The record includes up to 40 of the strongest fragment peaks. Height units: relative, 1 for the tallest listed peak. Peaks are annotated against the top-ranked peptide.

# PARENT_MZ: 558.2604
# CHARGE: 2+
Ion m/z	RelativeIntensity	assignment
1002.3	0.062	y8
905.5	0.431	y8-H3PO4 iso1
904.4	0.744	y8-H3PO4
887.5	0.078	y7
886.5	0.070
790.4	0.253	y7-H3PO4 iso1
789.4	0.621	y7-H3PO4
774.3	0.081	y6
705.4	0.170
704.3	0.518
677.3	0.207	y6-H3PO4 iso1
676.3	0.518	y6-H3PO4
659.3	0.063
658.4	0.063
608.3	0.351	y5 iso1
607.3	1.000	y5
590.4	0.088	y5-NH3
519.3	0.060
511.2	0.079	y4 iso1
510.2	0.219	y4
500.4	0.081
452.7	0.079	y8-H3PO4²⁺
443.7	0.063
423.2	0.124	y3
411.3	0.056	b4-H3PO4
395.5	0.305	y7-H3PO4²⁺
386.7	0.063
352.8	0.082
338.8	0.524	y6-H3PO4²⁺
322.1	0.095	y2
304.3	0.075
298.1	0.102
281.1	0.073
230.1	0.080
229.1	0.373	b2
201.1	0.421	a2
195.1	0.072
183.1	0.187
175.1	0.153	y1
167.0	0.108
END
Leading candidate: IDIS[Phospho]PSTFR
Confidence: secure
Not ruled out: none found
Molecular formula: C46H75N12O18P | Monoisotopic mass: 1114.5060 Da | Share of listed intensity explained: 78% | Species: Mus musculus | Neutral mass: 1114.506 Da | Stretches of unproven order: none

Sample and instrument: The specimen is from Mus musculus. Mass spectrometer used: Orbitrap Fusion Lumos. Fragments were measured at unit resolution, so match them within 0.5 m/z.